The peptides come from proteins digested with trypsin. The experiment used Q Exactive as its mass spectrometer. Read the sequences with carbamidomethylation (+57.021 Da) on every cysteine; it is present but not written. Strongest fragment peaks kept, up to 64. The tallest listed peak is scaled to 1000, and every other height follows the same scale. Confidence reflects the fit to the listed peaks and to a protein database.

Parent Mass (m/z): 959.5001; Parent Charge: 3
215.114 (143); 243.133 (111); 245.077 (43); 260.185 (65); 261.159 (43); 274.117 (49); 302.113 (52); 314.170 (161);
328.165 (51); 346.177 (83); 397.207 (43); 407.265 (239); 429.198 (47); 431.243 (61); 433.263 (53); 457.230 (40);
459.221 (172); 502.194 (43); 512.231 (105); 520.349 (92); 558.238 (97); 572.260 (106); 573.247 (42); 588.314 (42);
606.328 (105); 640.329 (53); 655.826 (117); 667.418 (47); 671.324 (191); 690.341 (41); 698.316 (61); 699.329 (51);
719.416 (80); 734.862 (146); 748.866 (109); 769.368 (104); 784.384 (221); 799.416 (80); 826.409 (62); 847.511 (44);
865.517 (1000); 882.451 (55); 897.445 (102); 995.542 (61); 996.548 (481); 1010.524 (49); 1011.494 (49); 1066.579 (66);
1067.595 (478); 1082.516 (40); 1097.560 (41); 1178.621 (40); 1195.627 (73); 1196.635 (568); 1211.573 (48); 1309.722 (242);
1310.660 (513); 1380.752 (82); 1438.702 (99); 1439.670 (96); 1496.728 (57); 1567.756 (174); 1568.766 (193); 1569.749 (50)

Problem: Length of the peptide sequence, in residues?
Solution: Peptide length = 25 residues.

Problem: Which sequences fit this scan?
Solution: VDVDELKPVAEDWAIEAMPTFIFLK
Match probability: 99%

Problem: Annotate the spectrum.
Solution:
internal EL 243.133
internal DE 245.077
internal FI 261.159
internal DW-28 274.117
internal DW 302.113
b3 314.170
internal PTF-18 328.165
internal PTF 346.177
internal PVAE 397.207
y3 407.265
b4 429.198
y7^2+ 433.263
internal VDEL 457.230
internal AEDW 502.194
internal PVAED 512.231
y4 520.349
b5 558.238
internal PTFIF 606.328
b12^2+ 655.826
y5 667.418
b6 671.324
internal PVAEDW 698.316
internal PTFIFL 719.416
b13^2+ 748.866
b14^2+ 784.384
b7 799.416
y7-18 847.511
y7 865.517
y15-17^2+ 897.445
b9 995.542
y8 996.548
b10 1066.579
y9 1067.595
y10-18 1178.621
b11 1195.627
y10 1196.635
y11 1309.722
b12 1310.660
y12 1380.752
b13 1496.728
b14 1567.756
b14 isotope 1568.766

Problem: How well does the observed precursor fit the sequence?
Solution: The error is +2.3 ppm, given a calculated m/z of 959.4979.

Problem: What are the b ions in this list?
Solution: b3, b4, b5, b6, b7, b9, b10, b11, b12, b13 and b14.